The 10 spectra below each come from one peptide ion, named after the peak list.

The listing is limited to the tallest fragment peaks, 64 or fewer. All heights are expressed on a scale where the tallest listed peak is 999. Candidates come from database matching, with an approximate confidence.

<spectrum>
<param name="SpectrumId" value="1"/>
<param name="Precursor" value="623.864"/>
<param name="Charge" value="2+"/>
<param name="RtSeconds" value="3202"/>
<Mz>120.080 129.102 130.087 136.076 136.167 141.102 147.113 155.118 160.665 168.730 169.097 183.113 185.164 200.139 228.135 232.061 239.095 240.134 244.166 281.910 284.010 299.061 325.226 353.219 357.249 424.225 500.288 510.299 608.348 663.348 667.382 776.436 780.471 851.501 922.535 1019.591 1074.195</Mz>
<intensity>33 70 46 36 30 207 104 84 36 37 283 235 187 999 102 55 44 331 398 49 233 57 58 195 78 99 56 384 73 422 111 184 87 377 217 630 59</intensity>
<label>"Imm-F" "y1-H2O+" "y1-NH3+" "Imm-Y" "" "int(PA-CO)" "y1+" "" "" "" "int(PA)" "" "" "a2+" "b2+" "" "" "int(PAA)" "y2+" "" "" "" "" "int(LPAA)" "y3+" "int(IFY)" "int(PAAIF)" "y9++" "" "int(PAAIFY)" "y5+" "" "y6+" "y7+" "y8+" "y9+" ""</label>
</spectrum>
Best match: NLPAAIFYLPK
Confidence: 99%
Matched intensity: 79%
Protein's organism: Homo sapiens
Neutral mass: 1245.713 Da

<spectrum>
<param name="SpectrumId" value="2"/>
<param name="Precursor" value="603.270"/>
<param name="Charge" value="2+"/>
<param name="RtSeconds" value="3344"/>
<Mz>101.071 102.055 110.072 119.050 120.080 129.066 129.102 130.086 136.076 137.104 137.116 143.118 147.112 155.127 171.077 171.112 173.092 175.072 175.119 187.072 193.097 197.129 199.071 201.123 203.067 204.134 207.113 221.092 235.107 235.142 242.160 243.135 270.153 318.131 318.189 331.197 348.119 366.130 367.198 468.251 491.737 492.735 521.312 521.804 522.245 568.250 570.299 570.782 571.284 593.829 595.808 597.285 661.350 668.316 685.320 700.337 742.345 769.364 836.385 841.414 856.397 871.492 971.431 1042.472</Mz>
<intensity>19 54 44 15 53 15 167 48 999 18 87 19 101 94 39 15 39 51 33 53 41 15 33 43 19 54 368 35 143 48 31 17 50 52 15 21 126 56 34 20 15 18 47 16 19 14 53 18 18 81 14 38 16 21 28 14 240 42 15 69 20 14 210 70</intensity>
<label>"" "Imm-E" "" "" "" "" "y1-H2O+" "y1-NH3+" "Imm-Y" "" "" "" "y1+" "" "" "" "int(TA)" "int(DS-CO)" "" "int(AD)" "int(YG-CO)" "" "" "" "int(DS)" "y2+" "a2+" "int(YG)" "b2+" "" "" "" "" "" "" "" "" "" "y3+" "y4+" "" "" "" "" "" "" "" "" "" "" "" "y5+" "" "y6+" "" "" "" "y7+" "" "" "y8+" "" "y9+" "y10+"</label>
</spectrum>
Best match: YADSTAETYGK
Confidence: 99%
Matched intensity: 61%
Protein's organism: Homo sapiens
Neutral mass: 1204.525 Da

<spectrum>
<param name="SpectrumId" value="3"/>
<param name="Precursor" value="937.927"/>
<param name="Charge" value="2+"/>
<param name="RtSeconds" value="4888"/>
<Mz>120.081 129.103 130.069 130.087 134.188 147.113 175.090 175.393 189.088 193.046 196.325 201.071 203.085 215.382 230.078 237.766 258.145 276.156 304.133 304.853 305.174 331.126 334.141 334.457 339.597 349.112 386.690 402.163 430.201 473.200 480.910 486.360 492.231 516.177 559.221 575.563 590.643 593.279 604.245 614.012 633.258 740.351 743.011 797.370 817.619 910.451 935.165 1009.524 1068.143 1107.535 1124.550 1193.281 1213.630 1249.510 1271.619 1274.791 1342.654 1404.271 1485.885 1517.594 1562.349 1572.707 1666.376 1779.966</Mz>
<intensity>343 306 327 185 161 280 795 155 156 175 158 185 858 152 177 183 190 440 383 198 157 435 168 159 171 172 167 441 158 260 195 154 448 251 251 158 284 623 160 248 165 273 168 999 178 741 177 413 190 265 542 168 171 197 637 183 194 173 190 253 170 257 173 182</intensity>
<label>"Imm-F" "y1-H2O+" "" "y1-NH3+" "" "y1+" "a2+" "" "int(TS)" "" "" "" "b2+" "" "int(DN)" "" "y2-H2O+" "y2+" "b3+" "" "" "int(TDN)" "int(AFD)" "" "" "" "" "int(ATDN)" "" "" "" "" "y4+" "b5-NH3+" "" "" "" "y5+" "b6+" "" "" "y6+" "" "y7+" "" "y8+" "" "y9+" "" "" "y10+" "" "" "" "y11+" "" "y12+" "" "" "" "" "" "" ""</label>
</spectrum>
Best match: MATDNAFDVLGFTSEEK
Confidence: 99%
Matched intensity: 58%
Protein's organism: Homo sapiens
Neutral mass: 1873.839 Da

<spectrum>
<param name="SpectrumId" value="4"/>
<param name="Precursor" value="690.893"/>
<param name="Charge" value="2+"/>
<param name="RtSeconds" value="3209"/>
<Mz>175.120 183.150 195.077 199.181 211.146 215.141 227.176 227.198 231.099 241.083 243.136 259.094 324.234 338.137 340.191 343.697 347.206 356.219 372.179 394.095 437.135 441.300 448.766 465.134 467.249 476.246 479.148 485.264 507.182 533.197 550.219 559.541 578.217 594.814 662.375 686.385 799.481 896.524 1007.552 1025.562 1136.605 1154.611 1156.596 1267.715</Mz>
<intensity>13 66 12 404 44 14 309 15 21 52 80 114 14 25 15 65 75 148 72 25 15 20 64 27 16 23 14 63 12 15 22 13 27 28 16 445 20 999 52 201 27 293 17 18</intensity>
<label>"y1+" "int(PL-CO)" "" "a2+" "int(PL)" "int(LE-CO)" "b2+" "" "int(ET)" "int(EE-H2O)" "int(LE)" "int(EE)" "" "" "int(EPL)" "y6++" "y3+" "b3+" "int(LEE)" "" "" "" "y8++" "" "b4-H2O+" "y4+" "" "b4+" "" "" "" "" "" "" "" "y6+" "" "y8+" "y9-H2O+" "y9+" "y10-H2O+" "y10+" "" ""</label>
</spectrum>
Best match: LLEEPLPLETAR
Confidence: 99%
Matched intensity: 91%
Protein's organism: Homo sapiens
Neutral mass: 1379.771 Da

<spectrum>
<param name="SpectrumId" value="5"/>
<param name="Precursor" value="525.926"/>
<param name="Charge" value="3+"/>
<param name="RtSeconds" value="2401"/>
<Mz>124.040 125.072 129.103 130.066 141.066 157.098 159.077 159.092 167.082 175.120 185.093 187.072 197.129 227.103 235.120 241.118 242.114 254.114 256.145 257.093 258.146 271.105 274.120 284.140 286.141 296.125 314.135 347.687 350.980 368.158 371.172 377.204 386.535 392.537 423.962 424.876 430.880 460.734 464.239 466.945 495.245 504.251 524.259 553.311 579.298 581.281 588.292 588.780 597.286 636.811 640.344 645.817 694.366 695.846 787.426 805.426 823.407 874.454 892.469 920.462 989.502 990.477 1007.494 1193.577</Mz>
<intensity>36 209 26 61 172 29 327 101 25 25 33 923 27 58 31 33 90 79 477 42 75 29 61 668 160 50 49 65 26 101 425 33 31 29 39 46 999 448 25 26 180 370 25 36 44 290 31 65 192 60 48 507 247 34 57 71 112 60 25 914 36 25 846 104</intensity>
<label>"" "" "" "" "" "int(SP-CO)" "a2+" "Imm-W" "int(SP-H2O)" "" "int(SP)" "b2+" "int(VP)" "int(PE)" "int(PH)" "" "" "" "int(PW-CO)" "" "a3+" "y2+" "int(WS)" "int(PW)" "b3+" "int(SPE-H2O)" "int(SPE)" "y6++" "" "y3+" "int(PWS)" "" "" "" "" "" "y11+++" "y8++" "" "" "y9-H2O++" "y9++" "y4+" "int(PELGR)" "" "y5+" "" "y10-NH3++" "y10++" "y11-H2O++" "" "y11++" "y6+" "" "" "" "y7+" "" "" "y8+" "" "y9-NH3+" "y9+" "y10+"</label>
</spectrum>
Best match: GEVPWSPELGRPHD
Confidence: 99%
Matched intensity: 86%
Protein's organism: Homo sapiens
Neutral mass: 1574.756 Da

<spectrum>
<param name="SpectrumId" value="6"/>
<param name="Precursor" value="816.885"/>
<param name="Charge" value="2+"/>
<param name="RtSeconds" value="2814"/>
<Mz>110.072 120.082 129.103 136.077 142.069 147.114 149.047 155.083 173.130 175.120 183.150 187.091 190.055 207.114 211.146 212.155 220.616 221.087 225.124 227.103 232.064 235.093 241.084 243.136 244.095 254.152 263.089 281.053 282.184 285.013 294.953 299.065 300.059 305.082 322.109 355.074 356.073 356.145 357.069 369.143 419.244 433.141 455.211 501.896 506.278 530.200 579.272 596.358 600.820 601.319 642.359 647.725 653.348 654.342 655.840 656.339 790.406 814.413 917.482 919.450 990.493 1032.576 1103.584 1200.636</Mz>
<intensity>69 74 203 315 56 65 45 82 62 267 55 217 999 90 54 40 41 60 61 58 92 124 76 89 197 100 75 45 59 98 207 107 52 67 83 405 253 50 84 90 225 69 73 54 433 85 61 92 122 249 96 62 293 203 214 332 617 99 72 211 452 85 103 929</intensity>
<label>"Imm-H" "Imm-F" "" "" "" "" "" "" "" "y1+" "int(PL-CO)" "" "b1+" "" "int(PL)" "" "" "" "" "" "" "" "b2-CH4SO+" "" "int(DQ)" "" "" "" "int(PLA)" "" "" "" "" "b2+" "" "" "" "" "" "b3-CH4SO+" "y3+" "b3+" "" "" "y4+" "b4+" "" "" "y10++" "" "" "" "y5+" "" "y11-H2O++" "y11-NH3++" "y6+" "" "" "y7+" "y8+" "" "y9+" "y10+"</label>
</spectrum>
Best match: (ac)-M(ox)DQPLAEHFSPFR
Confidence: 99%
Matched intensity: 58%
Protein's organism: Homo sapiens
Neutral mass: 1631.755 Da

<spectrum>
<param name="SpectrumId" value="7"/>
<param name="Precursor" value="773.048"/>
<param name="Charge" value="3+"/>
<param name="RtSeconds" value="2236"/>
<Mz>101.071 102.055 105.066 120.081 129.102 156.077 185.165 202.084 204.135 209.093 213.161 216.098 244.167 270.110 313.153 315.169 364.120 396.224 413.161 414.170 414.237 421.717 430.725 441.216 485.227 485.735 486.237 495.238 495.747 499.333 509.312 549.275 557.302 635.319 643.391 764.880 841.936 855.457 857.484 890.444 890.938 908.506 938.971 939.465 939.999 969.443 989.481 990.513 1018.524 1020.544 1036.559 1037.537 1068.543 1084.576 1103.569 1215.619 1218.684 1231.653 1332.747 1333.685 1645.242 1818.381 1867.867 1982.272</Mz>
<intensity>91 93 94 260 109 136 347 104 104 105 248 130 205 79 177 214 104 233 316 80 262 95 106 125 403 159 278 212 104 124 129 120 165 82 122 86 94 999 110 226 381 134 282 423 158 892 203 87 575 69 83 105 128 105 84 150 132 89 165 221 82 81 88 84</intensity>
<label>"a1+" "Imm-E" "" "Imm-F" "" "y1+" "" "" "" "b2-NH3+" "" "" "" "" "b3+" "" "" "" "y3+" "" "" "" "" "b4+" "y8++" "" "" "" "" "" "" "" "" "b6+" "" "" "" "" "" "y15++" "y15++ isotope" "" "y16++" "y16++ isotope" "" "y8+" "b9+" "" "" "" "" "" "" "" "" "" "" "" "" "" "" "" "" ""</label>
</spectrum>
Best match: QPSQPPPQEIFVPTTKEPC(cam)H
Confidence: 90%
Matched intensity: 35%
Protein's organism: Homo sapiens
Neutral mass: 2316.122 Da

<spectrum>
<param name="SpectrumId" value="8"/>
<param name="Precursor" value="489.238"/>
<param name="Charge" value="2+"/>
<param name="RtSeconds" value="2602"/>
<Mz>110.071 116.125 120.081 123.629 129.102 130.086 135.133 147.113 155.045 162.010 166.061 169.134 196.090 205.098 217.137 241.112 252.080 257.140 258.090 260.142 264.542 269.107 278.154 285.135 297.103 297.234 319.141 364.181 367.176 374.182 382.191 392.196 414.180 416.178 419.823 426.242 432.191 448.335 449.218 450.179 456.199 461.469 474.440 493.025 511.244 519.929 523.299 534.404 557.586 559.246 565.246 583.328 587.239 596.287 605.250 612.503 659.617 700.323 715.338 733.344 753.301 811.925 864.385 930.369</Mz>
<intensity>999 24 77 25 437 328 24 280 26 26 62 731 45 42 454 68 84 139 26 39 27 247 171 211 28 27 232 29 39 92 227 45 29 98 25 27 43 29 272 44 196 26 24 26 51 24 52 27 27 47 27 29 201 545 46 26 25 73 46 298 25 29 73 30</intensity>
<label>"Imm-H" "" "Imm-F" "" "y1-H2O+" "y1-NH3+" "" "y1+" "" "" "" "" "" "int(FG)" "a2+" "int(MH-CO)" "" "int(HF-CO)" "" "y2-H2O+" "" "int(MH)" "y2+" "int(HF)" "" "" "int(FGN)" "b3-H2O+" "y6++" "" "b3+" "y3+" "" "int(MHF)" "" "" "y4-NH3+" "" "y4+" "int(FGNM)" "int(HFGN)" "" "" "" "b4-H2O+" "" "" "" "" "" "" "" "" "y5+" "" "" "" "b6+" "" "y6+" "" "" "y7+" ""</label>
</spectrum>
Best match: IMHFGNMK
Confidence: 99%
Matched intensity: 73%
Neutral mass: 976.461 Da

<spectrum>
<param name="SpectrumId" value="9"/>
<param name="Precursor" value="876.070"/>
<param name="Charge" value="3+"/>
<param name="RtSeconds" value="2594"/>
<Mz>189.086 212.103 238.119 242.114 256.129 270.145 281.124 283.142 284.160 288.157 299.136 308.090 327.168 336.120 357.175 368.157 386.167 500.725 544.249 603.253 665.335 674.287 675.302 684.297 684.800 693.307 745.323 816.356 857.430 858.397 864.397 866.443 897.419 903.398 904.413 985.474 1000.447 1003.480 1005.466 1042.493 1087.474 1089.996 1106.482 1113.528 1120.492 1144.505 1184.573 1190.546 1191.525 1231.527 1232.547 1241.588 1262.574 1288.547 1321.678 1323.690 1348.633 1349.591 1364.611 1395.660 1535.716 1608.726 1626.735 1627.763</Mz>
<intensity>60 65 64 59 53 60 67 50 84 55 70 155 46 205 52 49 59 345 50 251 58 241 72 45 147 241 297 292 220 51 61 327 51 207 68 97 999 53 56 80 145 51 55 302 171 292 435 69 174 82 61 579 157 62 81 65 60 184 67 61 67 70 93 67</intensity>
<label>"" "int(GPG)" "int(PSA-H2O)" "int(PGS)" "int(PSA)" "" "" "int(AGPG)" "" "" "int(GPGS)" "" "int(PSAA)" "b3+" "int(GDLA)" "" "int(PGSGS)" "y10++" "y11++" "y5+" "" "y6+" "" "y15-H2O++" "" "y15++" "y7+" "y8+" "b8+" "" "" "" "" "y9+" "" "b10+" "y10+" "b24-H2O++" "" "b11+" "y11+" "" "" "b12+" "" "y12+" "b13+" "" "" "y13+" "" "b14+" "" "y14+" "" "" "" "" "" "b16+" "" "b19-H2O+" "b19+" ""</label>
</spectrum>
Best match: YGDLASLHGAGAAGPGSGSPSAAASSSWH
Confidence: 99%
Matched intensity: 69%
Protein's organism: Homo sapiens
Neutral mass: 2625.188 Da

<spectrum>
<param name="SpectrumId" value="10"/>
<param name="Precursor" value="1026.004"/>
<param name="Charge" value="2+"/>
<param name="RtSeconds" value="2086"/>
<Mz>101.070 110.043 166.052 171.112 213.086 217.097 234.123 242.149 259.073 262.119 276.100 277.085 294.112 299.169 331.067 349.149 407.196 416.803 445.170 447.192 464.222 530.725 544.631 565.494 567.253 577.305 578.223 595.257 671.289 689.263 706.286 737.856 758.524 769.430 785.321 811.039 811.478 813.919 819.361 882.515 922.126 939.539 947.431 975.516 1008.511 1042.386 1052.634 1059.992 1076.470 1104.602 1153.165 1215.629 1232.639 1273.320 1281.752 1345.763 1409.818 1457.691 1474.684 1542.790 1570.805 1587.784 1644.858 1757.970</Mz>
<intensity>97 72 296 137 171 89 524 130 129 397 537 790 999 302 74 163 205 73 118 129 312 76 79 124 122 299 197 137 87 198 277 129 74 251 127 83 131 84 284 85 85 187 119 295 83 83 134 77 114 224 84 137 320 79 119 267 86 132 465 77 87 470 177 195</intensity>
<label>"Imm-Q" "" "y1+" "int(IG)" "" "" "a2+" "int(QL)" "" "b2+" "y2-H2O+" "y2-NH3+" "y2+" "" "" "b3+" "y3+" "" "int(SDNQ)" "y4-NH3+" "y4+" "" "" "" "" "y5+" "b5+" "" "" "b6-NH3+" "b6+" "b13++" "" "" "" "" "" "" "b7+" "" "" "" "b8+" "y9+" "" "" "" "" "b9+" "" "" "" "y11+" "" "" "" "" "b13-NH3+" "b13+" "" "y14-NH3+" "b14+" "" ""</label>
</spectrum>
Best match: NFSDNQLQEGKNVIGLQM(ox)
Confidence: 90%
Matched intensity: 65%
Protein's organism: Homo sapiens
Neutral mass: 2049.993 Da

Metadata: Organism of origin: Homo sapiens. These are HCD spectra.